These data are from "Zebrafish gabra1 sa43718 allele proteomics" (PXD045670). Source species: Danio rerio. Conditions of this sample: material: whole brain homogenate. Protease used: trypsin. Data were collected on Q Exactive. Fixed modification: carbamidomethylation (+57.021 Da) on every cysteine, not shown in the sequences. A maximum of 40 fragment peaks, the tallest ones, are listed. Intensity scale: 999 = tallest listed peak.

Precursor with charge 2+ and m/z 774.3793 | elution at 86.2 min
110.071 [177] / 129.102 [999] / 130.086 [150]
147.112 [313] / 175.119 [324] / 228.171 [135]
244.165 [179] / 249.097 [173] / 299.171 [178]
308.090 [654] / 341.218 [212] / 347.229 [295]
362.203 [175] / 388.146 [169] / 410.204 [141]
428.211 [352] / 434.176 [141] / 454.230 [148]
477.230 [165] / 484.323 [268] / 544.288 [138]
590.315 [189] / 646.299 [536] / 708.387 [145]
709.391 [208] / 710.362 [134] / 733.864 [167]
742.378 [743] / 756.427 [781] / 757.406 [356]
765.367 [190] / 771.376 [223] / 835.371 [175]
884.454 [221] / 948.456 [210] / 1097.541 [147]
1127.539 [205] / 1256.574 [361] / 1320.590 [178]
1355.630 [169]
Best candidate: KVENELQEQM(ox)QR
Confidence: fairly high
PTMs: oxidation on M10
Calculated monoisotopic mass: 1546.7410 Da
Precursor error: +2.0 ppm
Share of listed intensity explained: 29%
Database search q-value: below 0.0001
Taxon: Danio rerio
Stretches of unproven order: K1-V2, E3-E5, Q7-Q11
Assignments:
- precursor-64^2, 742.378
- y1, 175.119
- y6-64, 771.376
- y7-64, 884.454
- y7, 948.456
- y9-64, 1127.539
- precursor-18^2, 765.367
- y10, 1320.590
- y6, 835.371
- b11-18, 1355.630
- b8-17^2, 477.230
- b4-17, 454.230
- b2, 228.171